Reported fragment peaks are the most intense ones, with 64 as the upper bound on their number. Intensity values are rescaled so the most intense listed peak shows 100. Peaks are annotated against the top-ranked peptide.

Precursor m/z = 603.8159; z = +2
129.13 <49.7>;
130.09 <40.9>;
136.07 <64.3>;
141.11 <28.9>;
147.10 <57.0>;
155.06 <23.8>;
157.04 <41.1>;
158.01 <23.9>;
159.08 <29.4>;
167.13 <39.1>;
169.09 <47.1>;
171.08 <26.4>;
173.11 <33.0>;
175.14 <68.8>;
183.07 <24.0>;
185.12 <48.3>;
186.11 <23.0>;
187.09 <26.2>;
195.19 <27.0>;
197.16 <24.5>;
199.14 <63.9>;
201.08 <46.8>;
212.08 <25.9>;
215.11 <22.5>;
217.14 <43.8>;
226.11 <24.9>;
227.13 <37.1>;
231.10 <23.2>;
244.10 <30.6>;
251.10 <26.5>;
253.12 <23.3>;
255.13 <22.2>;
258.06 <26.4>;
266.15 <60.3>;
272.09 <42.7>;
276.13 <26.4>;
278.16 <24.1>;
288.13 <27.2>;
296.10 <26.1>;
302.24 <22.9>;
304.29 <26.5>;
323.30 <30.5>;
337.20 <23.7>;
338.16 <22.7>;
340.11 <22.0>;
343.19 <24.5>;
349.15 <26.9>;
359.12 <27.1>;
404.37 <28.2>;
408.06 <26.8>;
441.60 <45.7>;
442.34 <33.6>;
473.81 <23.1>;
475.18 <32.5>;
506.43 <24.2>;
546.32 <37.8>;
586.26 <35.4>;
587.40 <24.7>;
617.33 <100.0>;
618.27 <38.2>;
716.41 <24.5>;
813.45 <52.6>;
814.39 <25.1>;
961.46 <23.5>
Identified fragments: y1-18 at 157.04; y1 at 175.14; a2 at 199.14; b2 at 227.13; b3-98 at 296.10; y4 at 404.37; y5 at 475.18; y6 at 546.32; y7 at 617.33; y7 isotope at 618.27; y8 at 716.41; y9 at 813.45; y9 isotope at 814.39; b10 at 961.46
Rank 1: LLS(+79.97)PVAAASAAR (confident)
Modifications: phosphorylation on S3; Calculated mass: 1205.6169 Da; Precursor error: +0.3 ppm; Source protein: Diacylglycerol lipase-alpha (Dagla, Q6WQJ1); Position in protein: 742-753; Order not shown by the fragments: S9-A10

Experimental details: In terms of species, the sample is from Mus musculus. The measurements were made on Orbitrap Fusion Lumos. The fragment scans are low resolution (about ±0.5 m/z).